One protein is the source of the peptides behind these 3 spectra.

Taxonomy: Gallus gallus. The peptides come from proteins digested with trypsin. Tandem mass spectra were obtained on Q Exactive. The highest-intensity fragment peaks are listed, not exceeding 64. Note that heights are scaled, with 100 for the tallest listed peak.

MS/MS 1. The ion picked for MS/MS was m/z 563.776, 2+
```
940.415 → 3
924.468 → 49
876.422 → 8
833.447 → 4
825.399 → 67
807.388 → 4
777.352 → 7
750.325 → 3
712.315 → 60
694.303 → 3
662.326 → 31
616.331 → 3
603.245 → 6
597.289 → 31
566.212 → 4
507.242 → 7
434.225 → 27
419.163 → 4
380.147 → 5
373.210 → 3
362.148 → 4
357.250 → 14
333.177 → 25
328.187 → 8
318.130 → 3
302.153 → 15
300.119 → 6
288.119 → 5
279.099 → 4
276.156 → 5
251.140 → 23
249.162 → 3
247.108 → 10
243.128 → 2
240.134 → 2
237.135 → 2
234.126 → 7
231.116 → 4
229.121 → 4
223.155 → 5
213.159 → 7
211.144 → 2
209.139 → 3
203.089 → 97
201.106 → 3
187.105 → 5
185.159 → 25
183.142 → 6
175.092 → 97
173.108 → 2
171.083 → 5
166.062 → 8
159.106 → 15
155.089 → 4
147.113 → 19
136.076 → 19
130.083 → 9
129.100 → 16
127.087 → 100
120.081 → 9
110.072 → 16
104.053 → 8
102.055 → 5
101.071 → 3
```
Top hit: AMVIDYTGEK
Est. probability: 99%
Also possible: none in contention
Marked peaks:
```
940.415 → 3 unassigned
924.468 → 49 y8
876.422 → 8 unassigned
833.447 → 4 unassigned
825.399 → 67 y7
807.388 → 4 y7-H2O
777.352 → 7 unassigned
750.325 → 3 unassigned
712.315 → 60 y6
694.303 → 3 y6-H2O
662.326 → 31 unassigned
616.331 → 3 unassigned
603.245 → 6 unassigned
597.289 → 31 y5
566.212 → 4 unassigned
507.242 → 7 unassigned
434.225 → 27 y4
419.163 → 4 unassigned
380.147 → 5 DYT internal
373.210 → 3 unassigned
362.148 → 4 unassigned
357.250 → 14 unassigned
333.177 → 25 y3
328.187 → 8 VID internal
318.130 → 3 unassigned
302.153 → 15 b3
300.119 → 6 unassigned
288.119 → 5 TGE internal
279.099 → 4 DY internal
276.156 → 5 y2
251.140 → 23 unassigned
249.162 → 3 unassigned
247.108 → 10 unassigned
243.128 → 2 unassigned
240.134 → 2 unassigned
237.135 → 2 unassigned
234.126 → 7 unassigned
231.116 → 4 MV internal
229.121 → 4 unassigned
223.155 → 5 unassigned
213.159 → 7 VI internal
211.144 → 2 unassigned
209.139 → 3 unassigned
203.089 → 97 unassigned
201.106 → 3 unassigned
187.105 → 5 unassigned
185.159 → 25 unassigned
183.142 → 6 unassigned
175.092 → 97 a2
173.108 → 2 unassigned
171.083 → 5 unassigned
166.062 → 8 unassigned
159.106 → 15 unassigned
155.089 → 4 unassigned
147.113 → 19 y1
136.076 → 19 Imm-Y
130.083 → 9 unassigned
129.100 → 16 unassigned
127.087 → 100 unassigned
120.081 → 9 unassigned
110.072 → 16 unassigned
104.053 → 8 Imm-M
102.055 → 5 Imm-E
101.071 → 3 unassigned
```

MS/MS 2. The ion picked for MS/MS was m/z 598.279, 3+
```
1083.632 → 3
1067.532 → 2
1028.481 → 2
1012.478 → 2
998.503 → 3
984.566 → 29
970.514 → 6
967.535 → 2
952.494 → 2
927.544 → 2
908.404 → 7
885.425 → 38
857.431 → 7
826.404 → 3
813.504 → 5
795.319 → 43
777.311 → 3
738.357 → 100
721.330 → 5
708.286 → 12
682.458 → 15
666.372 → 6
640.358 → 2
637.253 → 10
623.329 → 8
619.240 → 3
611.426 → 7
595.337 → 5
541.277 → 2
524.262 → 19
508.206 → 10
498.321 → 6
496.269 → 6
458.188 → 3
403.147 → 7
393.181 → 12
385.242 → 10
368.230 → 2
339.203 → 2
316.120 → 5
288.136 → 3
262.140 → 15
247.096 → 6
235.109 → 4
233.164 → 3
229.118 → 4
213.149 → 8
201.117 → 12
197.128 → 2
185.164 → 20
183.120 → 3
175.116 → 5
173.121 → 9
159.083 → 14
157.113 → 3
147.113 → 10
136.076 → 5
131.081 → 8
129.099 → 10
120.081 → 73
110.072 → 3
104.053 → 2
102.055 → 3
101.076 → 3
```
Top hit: RFGYVDFLSAEDMDK
Est. probability: 99%
Also possible: none in contention
Marked peaks:
```
1083.632 → 3 unassigned
1067.532 → 2 b9-H2O
1028.481 → 2 unassigned
1012.478 → 2 unassigned
998.503 → 3 b8
984.566 → 29 unassigned
970.514 → 6 a8
967.535 → 2 unassigned
952.494 → 2 unassigned
927.544 → 2 unassigned
908.404 → 7 y8
885.425 → 38 b7
857.431 → 7 a7
826.404 → 3 unassigned
813.504 → 5 unassigned
795.319 → 43 y7
777.311 → 3 y7-H2O
738.357 → 100 b6
721.330 → 5 b6-NH3
708.286 → 12 y6
682.458 → 15 unassigned
666.372 → 6 unassigned
640.358 → 2 unassigned
637.253 → 10 y5
623.329 → 8 b5
619.240 → 3 y5-H2O
611.426 → 7 unassigned
595.337 → 5 a5
541.277 → 2 unassigned
524.262 → 19 b4
508.206 → 10 y4
498.321 → 6 unassigned
496.269 → 6 a4
458.188 → 3 unassigned
403.147 → 7 SAED internal
393.181 → 12 y3
385.242 → 10 unassigned
368.230 → 2 unassigned
339.203 → 2 unassigned
316.120 → 5 unassigned
288.136 → 3 unassigned
262.140 → 15 y2
247.096 → 6 unassigned
235.109 → 4 unassigned
233.164 → 3 unassigned
229.118 → 4 unassigned
213.149 → 8 unassigned
201.117 → 12 unassigned
197.128 → 2 unassigned
185.164 → 20 unassigned
183.120 → 3 unassigned
175.116 → 5 unassigned
173.121 → 9 unassigned
159.083 → 14 unassigned
157.113 → 3 unassigned
147.113 → 10 y1
136.076 → 5 Imm-Y
131.081 → 8 unassigned
129.099 → 10 unassigned
120.081 → 73 Imm-F
110.072 → 3 unassigned
104.053 → 2 Imm-M
102.055 → 3 Imm-E
101.076 → 3 unassigned
```
Apparently also in the isolation window: LVGNMALLPIR/2 at m/z 598.86, with y5 611.426, y6 682.458, y7 813.504, y8 927.544, y9 984.566, y10 1083.632

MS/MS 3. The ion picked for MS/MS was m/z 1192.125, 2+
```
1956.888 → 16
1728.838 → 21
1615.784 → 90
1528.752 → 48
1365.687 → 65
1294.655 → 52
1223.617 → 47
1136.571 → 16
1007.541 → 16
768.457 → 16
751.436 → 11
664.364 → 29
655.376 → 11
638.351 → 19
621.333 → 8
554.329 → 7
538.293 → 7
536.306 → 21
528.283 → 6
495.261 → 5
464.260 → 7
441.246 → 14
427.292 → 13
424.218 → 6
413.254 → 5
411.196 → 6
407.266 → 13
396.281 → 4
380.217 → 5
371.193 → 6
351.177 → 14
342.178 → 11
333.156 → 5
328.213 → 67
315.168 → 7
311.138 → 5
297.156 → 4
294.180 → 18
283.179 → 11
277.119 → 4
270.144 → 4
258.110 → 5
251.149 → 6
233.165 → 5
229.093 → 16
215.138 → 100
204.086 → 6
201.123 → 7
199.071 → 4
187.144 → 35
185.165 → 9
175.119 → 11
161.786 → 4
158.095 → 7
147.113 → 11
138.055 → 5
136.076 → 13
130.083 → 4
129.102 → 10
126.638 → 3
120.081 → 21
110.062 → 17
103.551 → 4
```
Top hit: TLIVNNLSYAASEETLQELFK
Est. probability: 99%
Also possible: none in contention
Marked peaks:
```
1956.888 → 16 unassigned
1728.838 → 21 unassigned
1615.784 → 90 y14
1528.752 → 48 y13
1365.687 → 65 y12
1294.655 → 52 y11
1223.617 → 47 y10
1136.571 → 16 y9
1007.541 → 16 y8
768.457 → 16 b7
751.436 → 11 b7-NH3
664.364 → 29 y5
655.376 → 11 b6
638.351 → 19 b6-NH3
621.333 → 8 unassigned
554.329 → 7 unassigned
538.293 → 7 unassigned
536.306 → 21 y4
528.283 → 6 unassigned
495.261 → 5 unassigned
464.260 → 7 unassigned
441.246 → 14 IVNN internal
427.292 → 13 b4
424.218 → 6 unassigned
413.254 → 5 unassigned
411.196 → 6 unassigned
407.266 → 13 y3
396.281 → 4 unassigned
380.217 → 5 unassigned
371.193 → 6 LQE internal
351.177 → 14 unassigned
342.178 → 11 NNL internal
333.156 → 5 unassigned
328.213 → 67 unassigned
315.168 → 7 NLS internal
311.138 → 5 unassigned
297.156 → 4 NLS-H2O internal
294.180 → 18 y2
283.179 → 11 unassigned
277.119 → 4 unassigned
270.144 → 4 unassigned
258.110 → 5 QE internal
251.149 → 6 unassigned
233.165 → 5 unassigned
229.093 → 16 NN internal
215.138 → 100 b2
204.086 → 6 unassigned
201.123 → 7 LS internal
199.071 → 4 unassigned
187.144 → 35 a2
185.165 → 9 unassigned
175.119 → 11 unassigned
161.786 → 4 unassigned
158.095 → 7 unassigned
147.113 → 11 y1
138.055 → 5 unassigned
136.076 → 13 Imm-Y
130.083 → 4 unassigned
129.102 → 10 y1-H2O
126.638 → 3 unassigned
120.081 → 21 Imm-F
110.062 → 17 unassigned
103.551 → 4 unassigned
```

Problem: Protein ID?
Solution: Nucleolin (NCL, P15771).

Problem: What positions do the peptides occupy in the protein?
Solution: RFGYVDFLSAEDMDK (322-336), AMVIDYTGEK (437-446), TLIVNNLSYAASEETLQELFK (462-482).

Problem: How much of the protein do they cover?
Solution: The protein has 694 residues and they cover 46 of them (7%).